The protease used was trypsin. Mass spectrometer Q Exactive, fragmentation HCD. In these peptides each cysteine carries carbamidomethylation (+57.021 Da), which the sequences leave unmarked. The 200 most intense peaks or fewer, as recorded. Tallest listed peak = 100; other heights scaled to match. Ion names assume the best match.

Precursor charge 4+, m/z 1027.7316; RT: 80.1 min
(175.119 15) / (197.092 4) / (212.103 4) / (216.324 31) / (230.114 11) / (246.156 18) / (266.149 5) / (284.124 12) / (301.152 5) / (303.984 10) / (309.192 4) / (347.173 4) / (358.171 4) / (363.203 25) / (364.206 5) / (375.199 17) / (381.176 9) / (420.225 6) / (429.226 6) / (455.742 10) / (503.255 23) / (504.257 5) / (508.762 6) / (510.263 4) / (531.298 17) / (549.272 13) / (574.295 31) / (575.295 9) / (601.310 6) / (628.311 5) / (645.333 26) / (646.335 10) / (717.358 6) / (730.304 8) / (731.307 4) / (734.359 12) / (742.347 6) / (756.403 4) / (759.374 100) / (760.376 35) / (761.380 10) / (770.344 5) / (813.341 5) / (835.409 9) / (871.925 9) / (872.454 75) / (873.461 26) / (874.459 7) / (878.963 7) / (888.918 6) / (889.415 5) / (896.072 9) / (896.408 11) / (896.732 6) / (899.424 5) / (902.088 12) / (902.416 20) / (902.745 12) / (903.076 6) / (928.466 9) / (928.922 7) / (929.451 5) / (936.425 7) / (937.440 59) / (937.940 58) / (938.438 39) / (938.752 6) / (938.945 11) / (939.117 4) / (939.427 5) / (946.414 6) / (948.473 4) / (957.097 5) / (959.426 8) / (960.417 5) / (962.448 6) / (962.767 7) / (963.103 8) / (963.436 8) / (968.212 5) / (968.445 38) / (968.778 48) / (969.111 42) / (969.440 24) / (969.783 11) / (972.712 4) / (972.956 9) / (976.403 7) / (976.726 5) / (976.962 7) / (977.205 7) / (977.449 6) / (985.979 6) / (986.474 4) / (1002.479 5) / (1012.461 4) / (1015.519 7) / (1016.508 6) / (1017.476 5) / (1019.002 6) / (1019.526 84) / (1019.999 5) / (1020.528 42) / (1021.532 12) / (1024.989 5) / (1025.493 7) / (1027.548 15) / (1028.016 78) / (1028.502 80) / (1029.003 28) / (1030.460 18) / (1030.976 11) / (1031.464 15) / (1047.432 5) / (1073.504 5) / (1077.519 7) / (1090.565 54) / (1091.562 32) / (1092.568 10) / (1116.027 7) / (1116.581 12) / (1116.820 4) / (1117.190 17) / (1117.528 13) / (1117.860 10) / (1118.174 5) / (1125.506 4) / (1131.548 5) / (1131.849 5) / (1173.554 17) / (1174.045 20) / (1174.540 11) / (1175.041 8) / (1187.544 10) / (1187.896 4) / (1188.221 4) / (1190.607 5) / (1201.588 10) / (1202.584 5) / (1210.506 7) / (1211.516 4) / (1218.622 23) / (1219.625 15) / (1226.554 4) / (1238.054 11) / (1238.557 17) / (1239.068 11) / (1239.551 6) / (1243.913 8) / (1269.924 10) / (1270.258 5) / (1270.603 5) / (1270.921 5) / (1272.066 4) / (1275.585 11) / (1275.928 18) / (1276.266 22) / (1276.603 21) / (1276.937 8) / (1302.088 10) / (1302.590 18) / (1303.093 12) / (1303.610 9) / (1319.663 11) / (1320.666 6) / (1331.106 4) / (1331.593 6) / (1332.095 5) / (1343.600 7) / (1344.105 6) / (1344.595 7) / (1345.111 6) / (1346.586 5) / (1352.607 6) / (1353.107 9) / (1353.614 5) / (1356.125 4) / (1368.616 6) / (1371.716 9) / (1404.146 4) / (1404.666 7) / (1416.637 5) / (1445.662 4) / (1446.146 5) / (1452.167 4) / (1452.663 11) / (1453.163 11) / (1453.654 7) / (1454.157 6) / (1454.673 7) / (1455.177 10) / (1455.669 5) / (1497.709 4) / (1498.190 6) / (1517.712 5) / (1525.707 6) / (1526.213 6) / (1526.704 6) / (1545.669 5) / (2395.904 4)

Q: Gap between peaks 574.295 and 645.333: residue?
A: Taking the difference yields 71.038, in agreement with alanine (A), residue mass 71.037.

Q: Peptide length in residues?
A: Residue count: 38.

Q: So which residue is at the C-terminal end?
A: Arginine (R).

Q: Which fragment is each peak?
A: 175.119 y1; 212.103 internal-QT-18; 230.114 internal-QT; 246.156 y2; 266.149 internal-APP; 284.124 b3; 301.152 internal-QTA; 347.173 internal-QAF; 358.171 y3-17; 363.203 internal-APPP; 364.206 internal-APPP 13C; 375.199 y3; 381.176 b4; 503.255 y4; 504.257 y4 13C; 510.263 y9^2; 549.272 b6; 574.295 y5; 575.295 y5 13C; 628.311 b7-18; 645.333 y6; 646.335 y6 13C; 717.358 b8; 730.304 internal-PPYDEQ; 731.307 internal-PPYDEQ 13C; 742.347 y7-17; 759.374 y7; 760.376 y7 13C; 761.380 y7 13C2; 872.454 y8; 873.461 y8 13C; 874.459 y8 13C2; 937.440 y24^3; 1019.526 y9; 1020.528 y9 13C; 1021.532 y9 13C2; 1024.989 y18^2; 1025.493 b11-18; 1030.460 b20^2; 1090.565 y10; 1091.562 y10 13C; 1092.568 y10 13C2; 1201.588 b13; 1202.584 b13 13C; 1218.622 y11; 1219.625 y11 13C; 1275.585 y35^3; 1275.928 y35^3 13C; 1276.266 y35^3 13C2; 1276.603 y35^3 13C3; 1319.663 y12; 1320.666 y12 13C; 1331.106 b25^2; 1346.586 y23-17^2; 1445.662 b27^2

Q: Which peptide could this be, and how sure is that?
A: DAPPPAPAPQTASPTEEDRMPPYDEQTQAFINAAQEAR
Assignment confidence: confident

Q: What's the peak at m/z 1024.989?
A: The signal at m/z 1024.989 is annotated y18^2: the last 18 residues (PPYDEQTQAFINAAQEAR), charge 2+.

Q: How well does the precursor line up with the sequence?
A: theoretical_mz=1027.7302; error=+1.4 ppm.